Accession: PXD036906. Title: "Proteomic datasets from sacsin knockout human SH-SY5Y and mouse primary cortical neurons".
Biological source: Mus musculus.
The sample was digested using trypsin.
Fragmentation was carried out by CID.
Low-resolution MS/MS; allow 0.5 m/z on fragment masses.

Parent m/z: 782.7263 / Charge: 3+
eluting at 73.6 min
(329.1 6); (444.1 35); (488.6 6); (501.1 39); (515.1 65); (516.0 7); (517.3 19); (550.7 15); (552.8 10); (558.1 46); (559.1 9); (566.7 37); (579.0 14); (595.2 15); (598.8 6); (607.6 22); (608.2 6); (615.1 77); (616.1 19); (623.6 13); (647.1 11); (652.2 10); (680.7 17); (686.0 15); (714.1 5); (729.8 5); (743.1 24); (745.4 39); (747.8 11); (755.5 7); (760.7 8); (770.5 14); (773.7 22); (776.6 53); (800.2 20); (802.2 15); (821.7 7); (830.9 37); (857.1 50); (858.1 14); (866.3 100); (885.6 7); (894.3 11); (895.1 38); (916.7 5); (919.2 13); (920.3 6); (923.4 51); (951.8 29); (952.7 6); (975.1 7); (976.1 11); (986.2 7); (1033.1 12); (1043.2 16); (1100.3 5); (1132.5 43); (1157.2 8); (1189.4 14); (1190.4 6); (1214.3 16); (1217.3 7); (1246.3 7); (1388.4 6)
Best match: (+229.16)-VGEPPPLGGVGGGGEGGGAGGGPGDR, firm
Monoisotopic mass: 2345.1563 Da
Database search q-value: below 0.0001
Protein match: Microtubule cross-linking factor 3 (Mtcl3, Q6NZL0)
Species: Mus musculus
Measured neutral mass: 2345.157 Da
Order not shown by the fragments: G2-E3, P23-R26
Peak labels:
866.3,b19++
615.1,y7
515.1,b3
776.6,precursor-H2O+++
923.4,b21++
857.1,y11
558.1,y6
1132.5,b10
745.4,b15++
501.1,y5
895.1,b20++
830.9,b18++
566.7,b10++
444.1,y4
951.8,b22++
743.1,y9
773.7,b16++
607.6,y16++
800.2,y10
616.1,y7 13C
517.3,b9++
680.7,b14++
1043.2,y13
1214.3,y16
550.7,y14++
686.0,y8 or y18++
595.2,b11++ or b4-NH3
802.2,b17++
579.0,y15++
858.1,y11 13C
1189.4,b11
770.5,y20++
919.2,b7
623.6,b12++
652.2,b13++
559.1,y6 13C
1157.2,y15
821.7,b18-H2O++
516.0,b3 13C
986.2,y12
920.3,b7 13C
598.8,y16-H2O++
329.1,b1
488.6,b8++
1190.4,b11 13C
714.1,y19++
916.7,y23++
1100.3,y14